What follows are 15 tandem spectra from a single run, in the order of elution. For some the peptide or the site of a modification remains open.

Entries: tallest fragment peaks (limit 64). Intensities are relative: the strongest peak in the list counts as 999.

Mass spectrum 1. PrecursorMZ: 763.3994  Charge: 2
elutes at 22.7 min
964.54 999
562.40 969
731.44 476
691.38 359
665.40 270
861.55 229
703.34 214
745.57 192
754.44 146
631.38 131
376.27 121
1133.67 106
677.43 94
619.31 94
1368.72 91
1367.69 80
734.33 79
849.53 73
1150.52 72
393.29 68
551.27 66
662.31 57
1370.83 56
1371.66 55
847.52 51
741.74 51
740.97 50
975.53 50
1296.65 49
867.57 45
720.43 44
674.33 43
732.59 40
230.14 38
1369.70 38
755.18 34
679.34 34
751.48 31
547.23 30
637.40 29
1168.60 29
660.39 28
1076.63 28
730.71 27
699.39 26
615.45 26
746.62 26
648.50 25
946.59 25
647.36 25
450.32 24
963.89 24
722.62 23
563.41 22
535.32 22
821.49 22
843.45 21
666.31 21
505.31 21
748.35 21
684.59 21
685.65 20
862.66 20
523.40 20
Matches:
1) (tmt)-YGTNPSN(deam)GEK(tmt) (secure)
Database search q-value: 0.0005; Order not fixed by the main ion series: P5-S6
Ions assigned: 376.27 y1; 393.29 b1; 450.32 b2; 505.31 y2; 523.40 a3; 551.27 b3; 562.40 y3; 563.41 y3 iso1; 637.40 a4; 647.36 b4-H2O; 648.50 b4-NH3; 660.39 y4-NH3; 665.40 b4; 666.31 b4 iso1; 677.43 y4; 745.57 b5-NH3; 746.62 b5-NH3 iso1; 754.44 precursor-H2O++; 821.49 a6; 843.45 y6-H2O; 849.53 b6; 861.55 y6; 862.66 y6 iso1; 946.59 b7-H2O; 964.54 b7; 975.53 y7; 1076.63 y8; 1133.67 y9; 1150.52 b9

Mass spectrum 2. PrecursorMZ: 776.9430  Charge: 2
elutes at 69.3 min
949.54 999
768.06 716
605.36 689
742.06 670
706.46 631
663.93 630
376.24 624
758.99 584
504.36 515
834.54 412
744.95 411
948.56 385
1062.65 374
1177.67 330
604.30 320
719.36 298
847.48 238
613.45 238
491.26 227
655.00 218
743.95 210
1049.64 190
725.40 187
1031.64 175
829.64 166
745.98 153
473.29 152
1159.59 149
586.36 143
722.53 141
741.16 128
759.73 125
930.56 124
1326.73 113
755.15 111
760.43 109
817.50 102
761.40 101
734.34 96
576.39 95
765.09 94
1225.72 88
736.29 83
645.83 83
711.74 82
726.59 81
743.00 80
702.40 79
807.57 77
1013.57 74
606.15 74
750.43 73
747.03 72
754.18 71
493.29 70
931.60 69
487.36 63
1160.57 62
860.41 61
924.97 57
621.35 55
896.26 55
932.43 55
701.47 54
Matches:
1) LITYLDQTTQK(tmt) (secure)
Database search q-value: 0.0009; Order not fixed by the main ion series: none
Ions assigned: 376.24 y1; 473.29 b4-H2O; 487.36 y2-NH3; 491.26 b4; 504.36 y2; 576.39 a5; 586.36 b5-H2O; 604.30 b5; 605.36 y3; 613.45 y8++; 655.00 y9-H2O++; 663.93 y9++; 701.47 b6-H2O; 702.40 b6-NH3; 706.46 y4; 719.36 b6; 768.06 precursor-H2O++; 817.50 y5-NH3; 834.54 y5; 847.48 b7; 930.56 b8-H2O; 948.56 b8; 949.54 y6; 1031.64 b9-H2O; 1049.64 b9; 1062.65 y7; 1159.59 b10-H2O; 1177.67 b10; 1225.72 y8; 1326.73 y9

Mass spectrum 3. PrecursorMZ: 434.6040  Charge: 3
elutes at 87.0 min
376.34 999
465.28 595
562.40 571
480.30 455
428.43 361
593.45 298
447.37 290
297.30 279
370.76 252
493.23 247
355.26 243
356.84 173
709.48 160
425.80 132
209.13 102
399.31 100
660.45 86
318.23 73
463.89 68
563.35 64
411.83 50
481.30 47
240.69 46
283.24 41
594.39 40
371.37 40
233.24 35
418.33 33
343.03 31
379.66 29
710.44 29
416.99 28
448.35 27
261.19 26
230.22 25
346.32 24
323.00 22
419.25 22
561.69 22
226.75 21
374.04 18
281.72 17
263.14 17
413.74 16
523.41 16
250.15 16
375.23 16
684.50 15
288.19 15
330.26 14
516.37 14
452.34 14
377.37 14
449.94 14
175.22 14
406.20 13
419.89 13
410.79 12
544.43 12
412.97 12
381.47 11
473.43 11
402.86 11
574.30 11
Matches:
1) (tmt)-LHIFN(deam)AK(tmt) (secure)
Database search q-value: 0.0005; Order not fixed by the main ion series: L1-H2
Ions assigned: 240.69 b2++; 297.30 b3++; 355.26 y4++; 370.76 b4++; 376.34 y1; 377.37 y1 iso1; 411.83 y5++; 428.43 b5++; 447.37 y2; 448.35 y2 iso1; 463.89 b6++; 480.30 y6++ or b2; 562.40 y3; 563.35 y3 iso1; 593.45 b3; 594.39 b3 iso1; 709.48 y4; 710.44 y4 iso1

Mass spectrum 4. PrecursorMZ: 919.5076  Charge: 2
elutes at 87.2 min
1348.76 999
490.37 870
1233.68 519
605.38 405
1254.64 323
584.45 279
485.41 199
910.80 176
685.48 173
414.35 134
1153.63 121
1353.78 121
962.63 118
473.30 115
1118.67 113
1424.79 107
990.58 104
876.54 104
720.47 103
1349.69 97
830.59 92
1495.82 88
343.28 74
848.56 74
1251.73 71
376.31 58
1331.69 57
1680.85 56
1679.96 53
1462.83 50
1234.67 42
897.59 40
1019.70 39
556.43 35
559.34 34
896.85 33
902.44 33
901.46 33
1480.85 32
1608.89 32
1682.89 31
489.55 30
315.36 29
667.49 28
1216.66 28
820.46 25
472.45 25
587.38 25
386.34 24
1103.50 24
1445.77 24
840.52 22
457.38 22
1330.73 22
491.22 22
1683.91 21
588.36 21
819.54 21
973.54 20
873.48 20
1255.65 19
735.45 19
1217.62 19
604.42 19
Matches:
1) (tmt)-LAAVTYNGVDN(deam)NK(tmt) (secure)
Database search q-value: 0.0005; Order not fixed by the main ion series: none
Ions assigned: 315.36 a1; 343.28 b1; 376.31 y1; 386.34 a2; 414.35 b2; 457.38 a3; 472.45 y2-H2O; 473.30 y2-NH3; 485.41 b3; 490.37 y2; 491.22 y2 iso1; 556.43 a4; 584.45 b4; 587.38 y3-H2O; 605.38 y3; 667.49 b5-H2O; 685.48 b5; 720.47 y4; 819.54 y5; 830.59 b6-H2O; 848.56 b6; 876.54 y6; 910.80 precursor-H2O++; 962.63 b7; 973.54 y7-NH3; 990.58 y7; 1019.70 b8; 1118.67 b9; 1153.63 y8; 1216.66 b10-NH3; 1217.62 b10-NH3 iso1; 1233.68 b10; 1234.67 b10 iso1; 1254.64 y9; 1255.65 y9 iso1; 1330.73 b11-H2O; 1331.69 b11-NH3; 1348.76 b11; 1349.69 b11 iso1; 1353.78 y10; 1424.79 y11; 1445.77 b12-NH3; 1462.83 b12; 1495.82 y12

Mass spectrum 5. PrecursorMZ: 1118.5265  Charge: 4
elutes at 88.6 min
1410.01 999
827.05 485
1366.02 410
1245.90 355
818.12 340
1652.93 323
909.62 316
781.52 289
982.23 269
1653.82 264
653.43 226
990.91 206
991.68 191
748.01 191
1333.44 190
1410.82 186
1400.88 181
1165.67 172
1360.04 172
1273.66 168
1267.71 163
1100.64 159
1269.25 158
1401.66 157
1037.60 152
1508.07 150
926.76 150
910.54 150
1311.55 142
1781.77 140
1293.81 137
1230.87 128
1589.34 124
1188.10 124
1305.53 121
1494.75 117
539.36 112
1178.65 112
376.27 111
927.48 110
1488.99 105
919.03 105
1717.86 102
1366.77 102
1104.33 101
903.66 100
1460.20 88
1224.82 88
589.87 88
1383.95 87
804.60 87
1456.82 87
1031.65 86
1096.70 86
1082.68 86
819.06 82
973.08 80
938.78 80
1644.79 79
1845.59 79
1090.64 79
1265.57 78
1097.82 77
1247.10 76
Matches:
1) (tmt)-HDSYGNQFSTQGTPSGSPFPSQQTTM(ox)YQQQQQNYK(tmt) picked at isotope +1 (favoured)
2) (tmt)-HDSYGNQFSTQGTPSGSPFPSQQ(deam)TTM(ox)YQQQQQNYK(tmt) (outside chance)
3) (tmt)-HDSYGNQFSTQGTPSGSPFPSQ(deam)QTTM(ox)YQQQQQNYK(tmt) (outside chance)
Ions assigned for the first candidate: 376.27 y1; 539.36 y2; 589.87 b8++; 653.43 y3; 748.01 b11++; 781.52 y4; 818.12 b13-H2O++; 827.05 b13++; 903.66 y12++ or b6; 909.62 y5; 910.54 y5 iso1; 919.03 b15++; 982.23 b17-H2O++; 990.91 b17++; 1031.65 y14++ or b7; 1037.60 y6; 1165.67 y7; 1178.65 b8; 1188.10 y17-H2O++; 1245.90 y18++; 1265.57 b9; 1269.25 b22++; 1293.81 y8; 1333.44 b23++; 1383.95 b24++; 1400.88 y22-H2O++; 1410.01 y22++; 1456.82 y9; 1460.20 y23++; 1488.99 y24++; 1494.75 b11; 1508.07 b26++; 1589.34 b27++; 1652.93 b13; 1653.82 b13 iso1; 1781.77 b30++; 1845.59 b31++

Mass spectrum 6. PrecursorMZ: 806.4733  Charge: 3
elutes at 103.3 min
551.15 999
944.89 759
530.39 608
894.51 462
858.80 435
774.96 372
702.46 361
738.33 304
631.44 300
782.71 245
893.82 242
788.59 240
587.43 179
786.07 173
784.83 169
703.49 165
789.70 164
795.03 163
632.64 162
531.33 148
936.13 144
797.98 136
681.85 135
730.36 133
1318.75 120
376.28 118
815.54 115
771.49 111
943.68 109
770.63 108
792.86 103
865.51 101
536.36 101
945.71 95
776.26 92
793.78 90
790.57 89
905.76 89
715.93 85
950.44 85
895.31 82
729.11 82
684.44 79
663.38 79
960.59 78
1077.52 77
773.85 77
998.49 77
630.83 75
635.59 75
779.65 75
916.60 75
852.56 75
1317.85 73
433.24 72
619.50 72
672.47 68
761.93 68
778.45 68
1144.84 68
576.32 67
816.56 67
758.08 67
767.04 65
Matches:
1) (tmt)-K(tmt)PLTSN(deam)C(cam)TIQIATPGK(tmt) (probable)
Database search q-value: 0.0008; Order not fixed by the main ion series: P2-N6
Ions assigned: 376.28 y1; 433.24 y2; 530.39 y3; 531.33 y3 iso1; 551.15 b6++; 587.43 b1; 630.83 b7++; 631.44 y4; 632.64 y4 iso1; 672.47 b8-H2O++; 681.85 b8++; 702.46 y5; 703.49 y5 iso1; 729.11 b9-H2O++; 738.33 b9++; 779.65 b3-H2O; 815.54 y6; 816.56 y6 iso1; 858.80 b11++; 894.51 b12++; 943.68 y7; 944.89 b13++; 1317.85 y10

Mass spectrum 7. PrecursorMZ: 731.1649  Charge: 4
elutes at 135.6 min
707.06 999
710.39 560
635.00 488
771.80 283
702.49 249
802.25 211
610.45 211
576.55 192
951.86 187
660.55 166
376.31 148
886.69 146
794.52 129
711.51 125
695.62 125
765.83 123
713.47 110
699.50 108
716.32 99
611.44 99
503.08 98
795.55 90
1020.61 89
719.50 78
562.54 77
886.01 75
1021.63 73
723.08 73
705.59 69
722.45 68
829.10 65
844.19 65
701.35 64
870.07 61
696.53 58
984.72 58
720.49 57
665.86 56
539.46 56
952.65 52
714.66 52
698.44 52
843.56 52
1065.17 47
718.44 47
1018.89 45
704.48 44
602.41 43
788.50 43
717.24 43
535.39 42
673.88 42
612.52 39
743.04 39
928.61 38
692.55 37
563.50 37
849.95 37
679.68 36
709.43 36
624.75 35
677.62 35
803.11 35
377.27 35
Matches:
1) (tmt)-LAPVPSPEPQK(tmt)PAPVS(ph)PESVK(tmt) (probable)
Order not fixed by the main ion series: L1-V4, P5-S6, P7-E8, P9-K11, P12-A13, P14-S16, P17-E18, S19-V20
Ions assigned: 376.31 y1; 377.27 y1 iso1; 562.54 y3; 563.50 y3 iso1; 576.55 y8++; 610.45 b4; 611.44 b4 iso1; 635.00 y13+++; 660.55 y10++; 707.06 precursor-H3PO4++++; 710.39 y15+++; 771.80 y17+++ or y18-H3PO4+++; 788.50 y5; 794.52 b6; 802.25 b11++; 886.01 b13++; 951.86 y13++; 1020.61 b8; 1021.63 b8 iso1

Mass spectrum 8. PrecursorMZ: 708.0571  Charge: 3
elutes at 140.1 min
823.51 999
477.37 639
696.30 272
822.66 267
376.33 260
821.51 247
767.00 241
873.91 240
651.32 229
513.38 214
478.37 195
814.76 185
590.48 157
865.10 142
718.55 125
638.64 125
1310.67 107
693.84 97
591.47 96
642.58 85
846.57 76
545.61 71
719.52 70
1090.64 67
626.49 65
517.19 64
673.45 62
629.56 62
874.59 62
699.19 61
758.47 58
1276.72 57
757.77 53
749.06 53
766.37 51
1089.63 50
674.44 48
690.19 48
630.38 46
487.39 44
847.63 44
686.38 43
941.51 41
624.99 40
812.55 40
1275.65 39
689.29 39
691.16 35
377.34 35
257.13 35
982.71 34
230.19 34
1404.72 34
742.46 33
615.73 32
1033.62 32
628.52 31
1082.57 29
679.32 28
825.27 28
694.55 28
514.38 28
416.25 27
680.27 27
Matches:
1) (tmt)-SVGSFNPN(deam)GWQQITK(tmt) (favoured)
Ions assigned: 376.33 y1; 377.34 y1 iso1; 416.25 b2; 477.37 y2; 478.37 y2 iso1; 590.48 y3; 638.64 b10++; 642.58 y9-H2O++; 651.32 y9++; 693.84 b11-H2O++; 718.55 y4; 719.52 y4 iso1; 767.00 b12++; 814.76 b13-H2O++; 821.51 b6; 823.51 b13++; 846.57 y5; 847.63 y5 iso1; 865.10 b14-H2O++; 873.91 b14++; 1033.62 b8; 1089.63 y7; 1090.64 b9; 1276.72 b10; 1404.72 b11

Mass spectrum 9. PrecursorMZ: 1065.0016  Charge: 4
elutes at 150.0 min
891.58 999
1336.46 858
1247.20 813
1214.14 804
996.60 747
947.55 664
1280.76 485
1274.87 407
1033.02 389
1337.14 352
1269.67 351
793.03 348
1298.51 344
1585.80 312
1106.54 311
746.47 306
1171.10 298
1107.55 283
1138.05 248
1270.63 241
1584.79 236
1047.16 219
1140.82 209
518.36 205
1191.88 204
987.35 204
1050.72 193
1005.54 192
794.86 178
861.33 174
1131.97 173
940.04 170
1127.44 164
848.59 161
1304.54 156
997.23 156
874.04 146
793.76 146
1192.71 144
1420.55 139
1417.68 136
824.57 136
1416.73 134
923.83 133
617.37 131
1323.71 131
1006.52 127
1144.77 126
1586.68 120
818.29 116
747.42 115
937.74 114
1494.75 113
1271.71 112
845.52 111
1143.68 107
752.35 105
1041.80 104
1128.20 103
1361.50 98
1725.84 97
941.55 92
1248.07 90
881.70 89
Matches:
1) (tmt)-GINQHVQNGYHGIVMNNFEC(cam)EPAFYTC(cam)VEVTAGNR picked at isotope +2 (probable)
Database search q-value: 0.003; Order not fixed by the main ion series: G1-I13, M15-F18, C20-E21, T31-R35
Ions assigned: 518.36 y5; 617.37 y6; 746.47 y7; 747.42 y7 iso1; 793.03 y14++; 824.57 b13++; 845.52 y8; 874.04 b14++; 891.58 b21+++; 923.83 b22+++; 937.74 y16++; 947.55 b23+++; 996.60 b16++ or b24+++; 1005.54 y9; 1006.52 y9 iso1; 1050.72 b25+++; 1106.54 y10; 1127.44 b18++; 1191.88 b19++; 1269.67 y11; 1270.63 y11 iso1; 1304.54 y22++; 1323.71 b10-NH3 or y34+++; 1336.46 b21++; 1416.73 y12; 1417.68 y12 iso1; 1420.55 b23++; 1584.79 y14

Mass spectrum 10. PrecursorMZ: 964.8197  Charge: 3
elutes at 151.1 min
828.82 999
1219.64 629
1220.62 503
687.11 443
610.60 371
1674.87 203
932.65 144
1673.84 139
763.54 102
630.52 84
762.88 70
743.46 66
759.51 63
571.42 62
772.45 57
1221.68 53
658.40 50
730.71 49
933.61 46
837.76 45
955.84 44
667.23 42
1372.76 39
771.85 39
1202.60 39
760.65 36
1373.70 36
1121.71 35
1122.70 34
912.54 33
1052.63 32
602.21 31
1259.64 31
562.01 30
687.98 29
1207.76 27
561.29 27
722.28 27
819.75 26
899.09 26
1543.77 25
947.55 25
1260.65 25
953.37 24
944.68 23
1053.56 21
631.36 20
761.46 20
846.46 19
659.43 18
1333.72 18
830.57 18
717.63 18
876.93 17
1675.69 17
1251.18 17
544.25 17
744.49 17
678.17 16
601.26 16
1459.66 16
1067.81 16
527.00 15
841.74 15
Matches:
1) (tmt)-EPTSVSENEGISTIPS(ph)PVTSPVLSR (secure)
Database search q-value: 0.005; Order not fixed by the main ion series: E1-V5, S6-G10, S12-I14, P15-V18, P21-R25
Ions assigned: 571.42 y5; 610.60 y11++; 630.52 b10++; 658.40 y6; 659.43 y6 iso1; 687.11 b11++; 743.46 b5; 744.49 b5 iso1; 759.51 y7; 760.65 y7 iso1; 828.82 b14-H2O++; 932.65 precursor-H3PO4+++; 1121.71 y11-H3PO4; 1219.64 y11; 1220.62 y11 iso1; 1372.76 b11; 1373.70 b11 iso1; 1543.77 b13-NH3; 1673.84 b14

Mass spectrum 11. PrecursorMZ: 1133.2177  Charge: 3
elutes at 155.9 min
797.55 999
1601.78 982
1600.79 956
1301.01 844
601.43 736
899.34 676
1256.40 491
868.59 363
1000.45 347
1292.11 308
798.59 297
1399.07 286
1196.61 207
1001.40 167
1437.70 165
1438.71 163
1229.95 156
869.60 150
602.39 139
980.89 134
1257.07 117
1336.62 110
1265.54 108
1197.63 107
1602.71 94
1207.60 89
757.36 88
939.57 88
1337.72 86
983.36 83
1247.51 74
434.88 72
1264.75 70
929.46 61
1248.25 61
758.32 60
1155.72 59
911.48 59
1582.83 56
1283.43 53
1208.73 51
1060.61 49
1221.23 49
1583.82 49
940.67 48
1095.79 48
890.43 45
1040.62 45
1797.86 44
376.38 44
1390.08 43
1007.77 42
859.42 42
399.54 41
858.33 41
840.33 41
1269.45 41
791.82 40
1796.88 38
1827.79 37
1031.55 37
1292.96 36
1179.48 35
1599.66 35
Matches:
1) (tmt)-IAGDGDTSNFETYPEN(deam)DWDTAAPVPQK(tmt) (probable)
Order not fixed by the main ion series: I1-T7, S8-N9, P14-W18, P23-V24, P25-Q26
Ions assigned: 376.38 y1; 399.54 y5++; 434.88 y6++; 601.43 y3; 602.39 y3 iso1; 791.82 b13-H2O++; 797.55 y5; 798.59 y5 iso1; 840.33 b14-H2O++; 859.42 b7; 868.59 y6; 869.60 y6 iso1; 899.34 y14++; 939.57 y7; 940.67 y7 iso1; 980.89 y15++; 1031.55 y16++; 1040.62 y8; 1060.61 b9; 1155.72 y9; 1207.60 b10; 1208.73 b10 iso1; 1221.23 b20-H2O++; 1229.95 b20++; 1256.40 b21-H2O++; 1265.54 b21++; 1292.11 b22-H2O++; 1301.01 b22++; 1336.62 b11; 1337.72 b11 iso1; 1390.08 b24-H2O++; 1399.07 b24++; 1437.70 b12; 1438.71 b12 iso1; 1582.83 b13-H2O; 1583.82 b13-H2O iso1; 1600.79 b13; 1601.78 b13 iso1

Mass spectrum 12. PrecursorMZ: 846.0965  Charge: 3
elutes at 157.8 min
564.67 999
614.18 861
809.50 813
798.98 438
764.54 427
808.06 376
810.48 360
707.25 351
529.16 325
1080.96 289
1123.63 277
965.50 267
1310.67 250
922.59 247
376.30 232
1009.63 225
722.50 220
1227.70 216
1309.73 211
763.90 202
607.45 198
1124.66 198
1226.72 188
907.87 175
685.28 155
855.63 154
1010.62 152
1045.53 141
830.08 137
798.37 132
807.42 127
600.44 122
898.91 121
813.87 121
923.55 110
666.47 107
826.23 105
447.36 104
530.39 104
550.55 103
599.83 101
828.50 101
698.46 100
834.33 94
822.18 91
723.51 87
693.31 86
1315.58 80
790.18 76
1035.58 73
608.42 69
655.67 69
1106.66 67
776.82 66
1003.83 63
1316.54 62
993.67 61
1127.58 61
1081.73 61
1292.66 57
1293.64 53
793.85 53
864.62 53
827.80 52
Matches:
1) (tmt)-GELHFENAVWNSISDC(cam)AK(tmt) picked at isotope +1 (uncertain)
2) (tmt)-GELHFEN(deam)AVWNSISDC(cam)AK(tmt) (outside chance)
3) (tmt)-GELHFENAVWN(deam)SISDC(cam)AK(tmt) (outside chance)
Ions assigned for the first candidate: 376.30 y1; 447.36 y2; 529.16 b7++; 564.67 b8++; 607.45 y3; 608.42 y3 iso1; 614.18 b9++; 655.67 y9++; 666.47 b4; 707.25 b10++; 722.50 y4; 723.51 y4 iso1; 763.90 b11++; 807.42 b12++; 809.50 y5; 810.48 y5 iso1; 907.87 b14++; 922.59 y6; 923.55 y6 iso1; 1009.63 y7; 1010.62 y7 iso1; 1080.96 b17++; 1106.66 y8-NH3; 1123.63 y8; 1124.66 y8 iso1; 1127.58 b8; 1226.72 b9; 1292.66 y9-NH3; 1293.64 y9-NH3 iso1; 1309.73 y9

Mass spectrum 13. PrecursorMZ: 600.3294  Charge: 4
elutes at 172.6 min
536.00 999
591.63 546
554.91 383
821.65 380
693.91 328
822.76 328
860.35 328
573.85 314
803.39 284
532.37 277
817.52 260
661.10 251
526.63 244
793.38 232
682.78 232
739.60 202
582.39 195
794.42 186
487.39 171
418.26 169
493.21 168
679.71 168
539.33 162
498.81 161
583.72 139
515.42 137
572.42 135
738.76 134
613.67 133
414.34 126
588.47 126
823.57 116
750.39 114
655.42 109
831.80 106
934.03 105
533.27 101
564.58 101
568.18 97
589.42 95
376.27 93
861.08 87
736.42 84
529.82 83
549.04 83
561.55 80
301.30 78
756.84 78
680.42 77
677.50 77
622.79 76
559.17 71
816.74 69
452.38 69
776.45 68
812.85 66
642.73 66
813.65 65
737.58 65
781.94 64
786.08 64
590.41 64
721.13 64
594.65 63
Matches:
1) (tmt)-YLLDHLHLELQGGFNGVSR picked at isotope +1 (secure)
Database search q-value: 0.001; Order not fixed by the main ion series: Y1-H7, L10-Q11, G16-R19
Ions assigned: 418.26 y4; 452.38 y9-H2O++; 493.21 b10+++ or b6++; 532.37 y5; 533.27 y5 iso1; 536.00 b11+++; 554.91 b12+++; 561.55 b7++; 582.39 y11++; 591.63 a3; 682.78 b9++; 736.42 y7; 776.45 y8-NH3; 793.38 y8; 803.39 b11++; 831.80 b12++; 860.35 b13++

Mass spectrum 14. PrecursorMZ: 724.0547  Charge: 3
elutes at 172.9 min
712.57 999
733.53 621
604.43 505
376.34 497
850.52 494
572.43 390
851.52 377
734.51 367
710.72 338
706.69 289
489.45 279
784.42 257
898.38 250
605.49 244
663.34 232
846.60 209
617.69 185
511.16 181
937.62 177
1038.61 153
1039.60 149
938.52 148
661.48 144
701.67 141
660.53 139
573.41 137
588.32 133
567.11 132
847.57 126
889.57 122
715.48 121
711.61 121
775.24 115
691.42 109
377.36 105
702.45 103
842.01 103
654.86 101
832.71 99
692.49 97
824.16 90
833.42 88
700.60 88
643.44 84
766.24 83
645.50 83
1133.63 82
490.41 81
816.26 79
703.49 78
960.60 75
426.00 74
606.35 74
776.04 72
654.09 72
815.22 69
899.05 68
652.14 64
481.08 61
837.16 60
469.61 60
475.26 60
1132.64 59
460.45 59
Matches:
1) (tmt)-ATGLFMSTN(deam)GNLEDLK(tmt) (favoured)
2) (tmt)-ATGLFMSTNGN(deam)LEDLK(tmt) (outside chance)
Ions assigned for the first candidate: 376.34 y1; 377.36 y1 iso1; 481.08 y6++; 489.45 y2; 490.41 y2 iso1; 567.11 y8++; 572.43 b4; 573.41 b4 iso1; 604.43 y3; 605.49 y3 iso1; 617.69 y9++; 652.14 y10-H2O++; 654.09 b11-H2O++; 710.72 b12-H2O++; 715.48 y4-H2O; 733.53 y4; 734.51 y4 iso1; 846.60 y5; 847.57 y5 iso1; 850.52 b6; 937.62 b7; 960.60 y6; 1038.61 b8; 1132.64 y8

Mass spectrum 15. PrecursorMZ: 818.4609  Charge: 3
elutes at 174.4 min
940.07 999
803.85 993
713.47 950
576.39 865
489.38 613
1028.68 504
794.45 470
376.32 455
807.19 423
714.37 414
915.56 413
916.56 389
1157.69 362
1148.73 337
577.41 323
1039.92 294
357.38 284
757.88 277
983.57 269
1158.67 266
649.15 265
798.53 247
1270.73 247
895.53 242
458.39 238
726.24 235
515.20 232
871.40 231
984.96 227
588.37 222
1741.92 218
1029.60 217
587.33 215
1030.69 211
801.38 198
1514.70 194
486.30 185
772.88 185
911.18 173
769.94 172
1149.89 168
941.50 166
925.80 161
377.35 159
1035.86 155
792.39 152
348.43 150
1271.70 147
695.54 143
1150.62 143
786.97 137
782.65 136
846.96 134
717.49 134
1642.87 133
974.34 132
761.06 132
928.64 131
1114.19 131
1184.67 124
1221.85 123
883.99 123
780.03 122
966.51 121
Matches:
1) (tmt)-DLETQVIQ(deam)LNEQVHSLK(tmt) (uncertain)
2) (tmt)-DLETQVIQLNEQ(deam)VHSLK(tmt) (outside chance)
3) (tmt)-DLETQVIQLN(deam)EQVHSLK(tmt) (outside chance)
4) (tmt)-DLETQ(deam)VIQLNEQVHSLK(tmt) (outside chance)
Ions assigned for the first candidate: 357.38 y4++; 376.32 y1; 377.35 y1 iso1; 458.39 b2; 489.38 y2; 576.39 y3; 577.41 y3 iso1; 587.33 b3; 649.15 y9++; 695.54 y4-H2O; 713.47 y4; 714.37 y4 iso1; 757.88 b11++; 761.06 y11-H2O++; 769.94 y11++; 798.53 b5-H2O; 871.40 b13++; 883.99 y13++; 915.56 b6; 1028.68 b7; 1029.60 b7 iso1; 1039.92 b16++; 1157.69 b8; 1158.67 b8 iso1; 1270.73 b9; 1271.70 b9 iso1

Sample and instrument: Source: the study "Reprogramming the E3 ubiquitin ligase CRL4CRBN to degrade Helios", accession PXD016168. Sampled organism(s): Homo sapiens. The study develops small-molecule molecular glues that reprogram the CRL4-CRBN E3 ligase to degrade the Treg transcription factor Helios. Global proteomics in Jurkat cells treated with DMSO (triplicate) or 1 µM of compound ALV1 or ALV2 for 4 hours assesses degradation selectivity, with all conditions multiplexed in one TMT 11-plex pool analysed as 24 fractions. Experimental condition: run type: fraction series; strain: Jurkat; material: cells; health: T-cell acute lymphoblastic leukemia cell line; time: 4 hours; tmt channels: vehicle (DMSO) x3, ALV1 1 µM, ALV2 1 µM; fraction: 24. Enzyme used for proteolysis: trypsin. Fragmentation: CID; instrument: Orbitrap Fusion Lumos. Fragments were measured at unit resolution, so match them within 0.5 m/z.